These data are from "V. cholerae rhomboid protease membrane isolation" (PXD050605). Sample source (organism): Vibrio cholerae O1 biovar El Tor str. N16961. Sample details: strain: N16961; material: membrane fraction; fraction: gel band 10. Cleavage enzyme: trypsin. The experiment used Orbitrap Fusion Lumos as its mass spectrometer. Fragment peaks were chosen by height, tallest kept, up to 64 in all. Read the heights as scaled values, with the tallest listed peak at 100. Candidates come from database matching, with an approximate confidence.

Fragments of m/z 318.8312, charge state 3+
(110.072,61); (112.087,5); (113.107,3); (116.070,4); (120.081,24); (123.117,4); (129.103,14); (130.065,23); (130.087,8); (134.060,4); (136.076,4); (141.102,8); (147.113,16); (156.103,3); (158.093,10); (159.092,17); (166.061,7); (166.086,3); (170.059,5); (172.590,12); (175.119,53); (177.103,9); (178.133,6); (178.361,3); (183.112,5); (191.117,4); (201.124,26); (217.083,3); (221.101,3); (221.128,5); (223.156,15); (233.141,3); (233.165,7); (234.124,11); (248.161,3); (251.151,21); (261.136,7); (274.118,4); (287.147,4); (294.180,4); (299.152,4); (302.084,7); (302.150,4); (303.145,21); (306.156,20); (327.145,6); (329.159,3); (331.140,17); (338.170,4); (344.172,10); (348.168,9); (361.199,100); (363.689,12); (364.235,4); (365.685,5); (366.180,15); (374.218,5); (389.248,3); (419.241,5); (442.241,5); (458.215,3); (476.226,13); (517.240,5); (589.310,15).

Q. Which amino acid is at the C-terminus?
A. R (arginine).

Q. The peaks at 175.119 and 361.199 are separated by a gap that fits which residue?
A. The step is 186.080; tryptophan (W) has residue mass 186.079 and matches it.

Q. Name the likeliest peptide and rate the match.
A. DLHIDWR
Reliability: firm
Other candidates: none found

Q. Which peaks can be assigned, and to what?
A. 175.119 is y(1); 361.199 is y(2); 476.226 is y(3); 589.310 is y(4); 363.689 is y(5)++; 366.180 is b(3); 158.093 is y(1)-NH3; 344.172 is y(2)-NH3; 172.590 is y(2)-NH3++; 458.215 is y(3)-H2O; 348.168 is b(3)-H2O; 201.124 is a(2); 223.156 is internal-LH-CO; 251.151 is internal-LH; 364.235 is internal-LHI; 110.072 is immonium H; 112.087 is immonium R-NH3; 159.092 is immonium W

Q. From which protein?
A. Deoxyribodipyrimidine photo-lyase (phrA, Q9KNA8), residues 356 to 362.

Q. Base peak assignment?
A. mz=361.199; ion=y(2); description=the last 2 residues (WR), charge 1+

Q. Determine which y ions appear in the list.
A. y1, y2, y3, y4 and y5.